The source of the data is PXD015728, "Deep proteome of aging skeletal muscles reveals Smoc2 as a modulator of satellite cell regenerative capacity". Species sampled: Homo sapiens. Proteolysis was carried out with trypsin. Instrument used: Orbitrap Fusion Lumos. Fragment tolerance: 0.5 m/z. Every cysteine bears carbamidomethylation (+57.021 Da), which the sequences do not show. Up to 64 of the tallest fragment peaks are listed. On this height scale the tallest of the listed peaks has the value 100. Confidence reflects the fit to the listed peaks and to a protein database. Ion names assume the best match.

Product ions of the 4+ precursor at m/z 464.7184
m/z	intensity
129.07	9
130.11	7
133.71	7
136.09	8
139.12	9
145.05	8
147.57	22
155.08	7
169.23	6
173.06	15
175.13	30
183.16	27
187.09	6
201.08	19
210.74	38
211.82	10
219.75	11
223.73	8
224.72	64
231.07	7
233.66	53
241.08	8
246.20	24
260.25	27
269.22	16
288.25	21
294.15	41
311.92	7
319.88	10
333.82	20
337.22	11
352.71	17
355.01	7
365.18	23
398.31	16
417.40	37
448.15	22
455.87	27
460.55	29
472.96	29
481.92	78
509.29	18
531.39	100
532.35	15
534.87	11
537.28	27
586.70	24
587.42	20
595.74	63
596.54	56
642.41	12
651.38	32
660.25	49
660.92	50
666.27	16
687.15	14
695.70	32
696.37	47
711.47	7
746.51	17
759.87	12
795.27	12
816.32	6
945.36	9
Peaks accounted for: 175.13 -> y1, 223.73 -> y3^2, 288.25 -> y4^2, 352.71 -> y5^2, 417.40 -> y6^2, 481.92 -> y7^2, 531.39 -> y8^2, 595.74 -> y9^2, 660.25 -> y10^2, 695.70 -> y11^2, 746.51 -> y12^2, 294.15 -> b2, 147.57 -> b2^2, 365.18 -> b3, 183.16 -> b3^2, 233.66 -> b4^2, 537.28 -> b5, 269.22 -> b5^2, 666.27 -> b6, 333.82 -> b6^2, 795.27 -> b7, 398.31 -> b7^2, 816.32 -> y6-NH3, 129.07 -> a1, 337.22 -> a3, 509.29 -> a5, 448.15 -> b4-H2O or b8^2, 460.55 -> precursor-H2O^4
Proposed peptide: RHATAEEVEEEERDR
Reliability: high, 99%
Modifications: none | Elemental formula: C73H118N26O31 | Calculated monoisotopic mass: 1854.8456 Da | Precursor mass error: -0.6 ppm | Matched intensity: 55% | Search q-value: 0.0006 | Protein match: Ribosome biogenesis protein BRX1 homolog (BRIX1, Q8TDN6) | Protein positions: 32-46 | Organism: Homo sapiens